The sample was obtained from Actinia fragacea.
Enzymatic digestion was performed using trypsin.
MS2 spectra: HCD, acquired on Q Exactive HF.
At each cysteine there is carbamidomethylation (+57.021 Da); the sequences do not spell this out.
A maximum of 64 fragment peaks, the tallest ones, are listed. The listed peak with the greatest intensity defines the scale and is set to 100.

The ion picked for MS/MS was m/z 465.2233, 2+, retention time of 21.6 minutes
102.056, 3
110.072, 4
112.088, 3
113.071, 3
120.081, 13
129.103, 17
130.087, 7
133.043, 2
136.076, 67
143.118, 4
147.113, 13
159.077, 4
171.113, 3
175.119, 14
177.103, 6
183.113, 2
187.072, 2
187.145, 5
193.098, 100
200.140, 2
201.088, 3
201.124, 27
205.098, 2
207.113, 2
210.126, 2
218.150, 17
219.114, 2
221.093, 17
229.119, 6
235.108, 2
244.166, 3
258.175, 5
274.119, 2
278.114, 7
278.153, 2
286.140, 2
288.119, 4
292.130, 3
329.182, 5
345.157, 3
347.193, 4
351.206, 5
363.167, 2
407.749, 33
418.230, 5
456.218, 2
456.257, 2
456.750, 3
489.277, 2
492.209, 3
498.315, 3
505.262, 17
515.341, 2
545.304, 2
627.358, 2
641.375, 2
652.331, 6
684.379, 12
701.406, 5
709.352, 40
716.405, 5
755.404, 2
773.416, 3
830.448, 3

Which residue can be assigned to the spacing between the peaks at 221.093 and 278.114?
The peaks are 57.021 apart, matching glycine (G) with residue mass 57.021.

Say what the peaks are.
y1 at 147.113; y2 at 218.150; y3 at 347.193; y4 at 418.230; y5 at 505.262; y6 at 652.331; y7 at 709.352; b2 at 221.093; b3 at 278.114; y1-H2O at 129.103; y1-NH3 at 130.087; y2-H2O at 200.140; y2-NH3 at 201.124; y3-H2O at 329.182; a2 at 193.098; precursor-H2O++ at 456.218; internal SA at 159.077; internal GF-CO at 177.103; internal AE at 201.088; internal GF at 205.098; internal FS-CO at 207.113; internal FS at 235.108; internal GFS-H2O at 274.119; internal SAE at 288.119; internal GFS at 292.130; internal GFSA at 363.167; immonium E at 102.056; immonium F at 120.081; immonium Y at 136.076

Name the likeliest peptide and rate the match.
#1 GYGFSAEAK | 99%

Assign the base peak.
m/z 193.098: a2, the first 2 residues (GY), charge 1+, minus CO.

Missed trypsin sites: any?
Missed sites: 0.

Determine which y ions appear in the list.
y1, y2, y3, y4, y5, y6 and y7.